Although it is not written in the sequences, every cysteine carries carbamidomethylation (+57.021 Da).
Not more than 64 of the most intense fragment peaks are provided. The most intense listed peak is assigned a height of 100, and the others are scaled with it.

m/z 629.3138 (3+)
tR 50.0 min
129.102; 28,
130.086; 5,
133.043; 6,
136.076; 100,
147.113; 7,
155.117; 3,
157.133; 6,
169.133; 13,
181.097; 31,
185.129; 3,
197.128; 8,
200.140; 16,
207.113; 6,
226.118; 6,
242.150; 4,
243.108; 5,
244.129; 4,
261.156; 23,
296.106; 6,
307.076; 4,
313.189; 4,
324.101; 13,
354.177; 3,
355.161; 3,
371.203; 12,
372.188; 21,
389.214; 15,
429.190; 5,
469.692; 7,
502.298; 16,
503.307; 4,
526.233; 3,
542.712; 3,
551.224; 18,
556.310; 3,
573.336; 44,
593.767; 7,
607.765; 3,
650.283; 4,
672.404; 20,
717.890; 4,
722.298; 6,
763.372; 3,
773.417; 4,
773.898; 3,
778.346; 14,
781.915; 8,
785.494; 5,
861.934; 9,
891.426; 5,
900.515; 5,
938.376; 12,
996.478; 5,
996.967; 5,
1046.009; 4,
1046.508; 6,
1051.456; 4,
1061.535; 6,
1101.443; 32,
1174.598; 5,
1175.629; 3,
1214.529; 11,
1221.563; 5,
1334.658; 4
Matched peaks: 147.113 is y1 | 261.156 is y2 | 389.214 is y3 | 502.298 is y4 | 573.336 is y5 | 672.404 is y6 | 785.494 is y7 | 900.515 is y8 | 717.890 is y12^2 | 781.915 is y13^2 | 861.934 is y14^2 | 324.101 is b2 | 722.298 is b5 | 1101.443 is b8 | 551.224 is b8^2 | 1214.529 is b9 | 607.765 is b9^2 | 129.102 is y1-18 | 130.086 is y1-17 | 244.129 is y2-17 | 371.203 is y3-18 | 372.188 is y3-17 | 556.310 is y5-17 | 542.712 is b8-17^2 | 296.106 is a2 | 157.133 is AI-28 internal | 185.129 is AI internal | 242.150 is IQ internal | 243.108 is QN internal | 313.189 is AIQ internal | 133.043 is immonium C(cam) | 136.076 is immonium Y
Candidates, best first:
* YCQNRYTDLVAIQNK [confident, 99%]
Chemical formula: C81H128N24O26S
Monoisotopic mass: 1884.9152 Da
Mass error: +2.3 ppm
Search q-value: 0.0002
Species: Homo sapiens
Precursor neutral mass: 1884.920 Da

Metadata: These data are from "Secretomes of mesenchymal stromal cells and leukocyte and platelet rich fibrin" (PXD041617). Organism: Homo sapiens. Recorded for this sample: material: L-PRF conditioned medium; extract: conditioned medium, 3 kDa ultrafiltration. The protease here was trypsin. Acquired on LTQ Orbitrap Elite with HCD.